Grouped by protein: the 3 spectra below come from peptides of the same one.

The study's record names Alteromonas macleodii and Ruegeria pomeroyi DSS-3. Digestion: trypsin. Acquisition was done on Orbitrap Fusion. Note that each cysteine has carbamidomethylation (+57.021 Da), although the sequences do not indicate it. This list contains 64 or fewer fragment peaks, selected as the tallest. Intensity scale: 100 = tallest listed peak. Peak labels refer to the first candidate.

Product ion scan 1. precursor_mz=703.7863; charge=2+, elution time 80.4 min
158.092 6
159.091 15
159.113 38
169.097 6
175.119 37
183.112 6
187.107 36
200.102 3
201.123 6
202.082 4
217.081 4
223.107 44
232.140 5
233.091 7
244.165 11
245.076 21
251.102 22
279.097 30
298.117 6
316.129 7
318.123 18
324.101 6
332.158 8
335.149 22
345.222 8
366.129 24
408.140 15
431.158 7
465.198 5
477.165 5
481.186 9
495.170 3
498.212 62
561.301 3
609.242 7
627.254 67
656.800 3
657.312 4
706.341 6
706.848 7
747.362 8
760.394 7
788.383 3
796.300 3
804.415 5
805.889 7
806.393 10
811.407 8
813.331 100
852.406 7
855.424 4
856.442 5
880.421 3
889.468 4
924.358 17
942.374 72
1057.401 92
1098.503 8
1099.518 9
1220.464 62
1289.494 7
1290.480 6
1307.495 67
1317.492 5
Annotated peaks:
* 175.119 = y(1) +R
* 335.149 = y(2) +C
* 498.212 = y(3) +Y
* 627.254 = y(4) +E
* 813.331 = y(5) +W
* 942.374 = y(6) +E
* 1057.401 = y(7) +D
* 1220.464 = y(8) +Y
* 1307.495 = y(9) +S
* 187.107 = b(2) +VS
* 465.198 = b(4) +YD
* 158.092 = y(1)-NH3
* 318.123 = y(2)-NH3
* 481.186 = y(3)-NH3
* 609.242 = y(4)-H2O
* 796.300 = y(5)-NH3
* 924.358 = y(6)-H2O
* 1289.494 = y(9)-H2O
* 1290.480 = y(9)-NH3
* 169.097 = b(2)-H2O
* 332.158 = b(3)-H2O
* 159.113 = a(2)
* 217.081 = internal-DE-CO
* 223.107 = internal-SY-CO
* 233.091 = internal-SY-H2O
* 245.076 = internal-DE
* 251.102 = internal-SY
* 279.097 = internal-YD
* 298.117 = internal-EW-H2O
* 316.129 = internal-EW
* 324.101 = internal-YC
* 366.129 = internal-SYD
* 408.140 = internal-YDE
* 431.158 = internal-DEW
* 495.170 = internal-SYDE
* 159.091 = immonium W
Hits:
- VSYDEWEYCR, secure

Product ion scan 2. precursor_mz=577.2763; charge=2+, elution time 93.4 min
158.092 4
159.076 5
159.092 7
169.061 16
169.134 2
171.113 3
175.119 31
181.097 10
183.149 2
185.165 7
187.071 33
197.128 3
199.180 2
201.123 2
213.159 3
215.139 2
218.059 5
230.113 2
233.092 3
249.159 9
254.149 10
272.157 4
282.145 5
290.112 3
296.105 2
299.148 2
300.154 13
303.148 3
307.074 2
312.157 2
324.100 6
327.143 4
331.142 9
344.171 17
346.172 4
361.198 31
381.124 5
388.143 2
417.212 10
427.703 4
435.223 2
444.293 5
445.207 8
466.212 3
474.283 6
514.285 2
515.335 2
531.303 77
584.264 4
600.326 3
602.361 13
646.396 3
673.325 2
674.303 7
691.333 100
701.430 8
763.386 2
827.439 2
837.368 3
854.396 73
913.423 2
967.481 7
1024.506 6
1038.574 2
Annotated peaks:
* 175.119 = y(1) +R
* 361.198 = y(2) +W
* 474.283 = y(3) +I
* 531.303 = y(4) +G
* 691.333 = y(5) +C
* 346.172 = y(5)++
* 854.396 = y(6) +Y
* 427.703 = y(6)++
* 967.481 = y(7) +L
* 1024.506 = y(8) +G
* 187.071 = b(2) +EG
* 300.154 = b(3) +L
* 158.092 = y(1)-NH3
* 344.171 = y(2)-NH3
* 674.303 = y(5)-NH3
* 837.368 = y(6)-NH3
* 169.061 = b(2)-H2O
* 282.145 = b(3)-H2O
* 445.207 = b(4)-H2O
* 159.076 = a(2)
* 272.157 = a(3)
* 171.113 = internal-GL
* 218.059 = internal-CG
* 296.105 = internal-YC-CO
* 324.100 = internal-YC
* 331.142 = internal-CGI
* 381.124 = internal-YCG
* 159.092 = immonium W
Hits:
- EGLYCGIWR, secure
Further peaks fit a co-eluting peptide: ITDPVSGQDIVSAGIVR, 3+, precursor 576.31. Ions: b(2) 215.139, y(4) 444.293, y(6) 602.361, y(7) 701.430, b(9) 913.423

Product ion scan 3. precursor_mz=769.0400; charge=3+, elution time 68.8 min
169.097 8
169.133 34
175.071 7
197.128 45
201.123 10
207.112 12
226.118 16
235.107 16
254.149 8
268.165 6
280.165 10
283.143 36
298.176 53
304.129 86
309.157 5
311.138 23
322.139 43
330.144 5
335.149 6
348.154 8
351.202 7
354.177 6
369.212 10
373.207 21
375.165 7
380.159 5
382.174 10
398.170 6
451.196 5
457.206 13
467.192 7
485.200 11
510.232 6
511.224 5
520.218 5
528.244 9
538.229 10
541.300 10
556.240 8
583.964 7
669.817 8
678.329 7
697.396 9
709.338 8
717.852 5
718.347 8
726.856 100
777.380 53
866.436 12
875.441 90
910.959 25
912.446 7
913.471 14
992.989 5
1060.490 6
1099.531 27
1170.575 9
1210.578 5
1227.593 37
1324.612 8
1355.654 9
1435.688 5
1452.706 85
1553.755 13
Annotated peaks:
* 373.207 = y(3) +PEK
* 541.300 = y(5) +PA
* 697.396 = y(6) +R
* 913.471 = y(8) +SE
* 1099.531 = y(10) +GE
* 1170.575 = y(11) +A
* 1227.593 = y(12) +G
* 1355.654 = y(13) +Q
* 678.329 = y(13)++
* 1452.706 = y(14) +P
* 726.856 = y(14)++
* 1553.755 = y(15) +T
* 777.380 = y(15)++
* 875.441 = y(17)++ +PV
* 910.959 = y(18)++ +A
* 175.071 = b(2) +SS
* 322.139 = b(3) +F
* 485.200 = b(4) +Y
* 556.240 = b(5) +A
* 1210.578 = y(12)-NH3
* 669.817 = y(13)-NH3++
* 1435.688 = y(14)-NH3
* 717.852 = y(14)-H2O++
* 718.347 = y(14)-NH3++
* 866.436 = y(17)-H2O++
* 304.129 = b(3)-H2O
* 467.192 = b(4)-H2O
* 538.229 = b(5)-H2O
* 457.206 = a(4)
* 528.244 = a(5)
* 169.097 = internal-AP
* 169.133 = internal-PV-CO
* 197.128 = internal-PV
* 201.123 = internal-VT
* 207.112 = internal-SF-CO
* 226.118 = internal-PQ
* 235.107 = internal-SF
* 268.165 = internal-APV
* 280.165 = internal-PVT-H2O
* 283.143 = internal-FY-CO
* 298.176 = internal-PVT
* 311.138 = internal-FY
* 354.177 = internal-PQGA
* 369.212 = internal-APVT
* 380.159 = internal-SFY-H2O
* 382.174 = internal-FYA
* 398.170 = internal-SFY
Hits:
- SSFYAPVTPQGAGESERPAPEK, secure

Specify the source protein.
(S)-ureidoglycine aminohydrolase cupin domain-containing protein (SPO3326, Q5LN86, Ruegeria pomeroyi).

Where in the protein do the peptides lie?
SSFYAPVTPQGAGESERPAPEK (2-23), EGLYCGIWR (40-48), VSYDEWEYCR (56-65).

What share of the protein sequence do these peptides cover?
They cover 36% of the protein, 41 of its 113 residues.